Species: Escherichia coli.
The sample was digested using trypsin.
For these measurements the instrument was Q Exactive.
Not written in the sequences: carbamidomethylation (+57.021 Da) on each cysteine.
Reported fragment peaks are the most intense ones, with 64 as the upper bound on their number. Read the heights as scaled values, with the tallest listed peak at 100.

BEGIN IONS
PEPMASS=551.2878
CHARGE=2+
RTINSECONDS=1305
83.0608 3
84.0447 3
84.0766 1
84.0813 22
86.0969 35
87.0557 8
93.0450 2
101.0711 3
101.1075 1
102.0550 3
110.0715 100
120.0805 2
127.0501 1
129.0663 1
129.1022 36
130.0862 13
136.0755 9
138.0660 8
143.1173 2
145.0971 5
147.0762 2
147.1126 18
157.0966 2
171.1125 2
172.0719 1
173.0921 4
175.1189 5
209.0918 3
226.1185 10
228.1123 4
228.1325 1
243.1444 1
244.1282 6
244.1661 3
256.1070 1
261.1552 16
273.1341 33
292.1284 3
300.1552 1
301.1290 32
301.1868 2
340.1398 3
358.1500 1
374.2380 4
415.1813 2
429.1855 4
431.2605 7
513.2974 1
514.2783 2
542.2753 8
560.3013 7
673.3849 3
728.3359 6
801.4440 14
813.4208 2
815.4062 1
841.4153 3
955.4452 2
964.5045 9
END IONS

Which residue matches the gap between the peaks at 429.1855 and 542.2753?
The residue matching the gap of 113.0898 is leucine or isoleucine (L/I), residue mass 113.0841.

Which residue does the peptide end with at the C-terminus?
K, lysine.

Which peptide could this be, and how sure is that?
HYGALQ[Deamidated]GLNK
P(correct): 99%

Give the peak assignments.
147.1126 y1
261.1552 y2
374.2380 y3
431.2605 y4
560.3013 y5
673.3849 y6
801.4440 y8
964.5045 y9
301.1290 b2
358.1500 b3
429.1855 b4
542.2753 b5
728.3359 b7
841.4153 b8
129.1022 y1-H2O
130.0862 y1-NH3
243.1444 y2-H2O
244.1282 y2-NH3
340.1398 b3-H2O
273.1341 a2
514.2783 a5
813.4208 a8
101.0711 internal GA-CO
129.0663 internal GA
143.1173 internal GL-CO
171.1125 internal GL
228.1325 internal LN
292.1284 internal YGA
300.1552 internal LQ[Deamidated]G
84.0813 imm. K-NH3
86.0969 imm. L/I
87.0557 imm. N
101.1075 imm. K
110.0715 imm. H
136.0755 imm. Y

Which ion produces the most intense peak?
m/z 110.0715 is due to imm. H, that is, the immonium ion of histidine.

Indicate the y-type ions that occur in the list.
y1, y2, y3, y4, y5, y6, y8 and y9.

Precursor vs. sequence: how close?
Expected m/z 551.2880; deviation -0.4 ppm.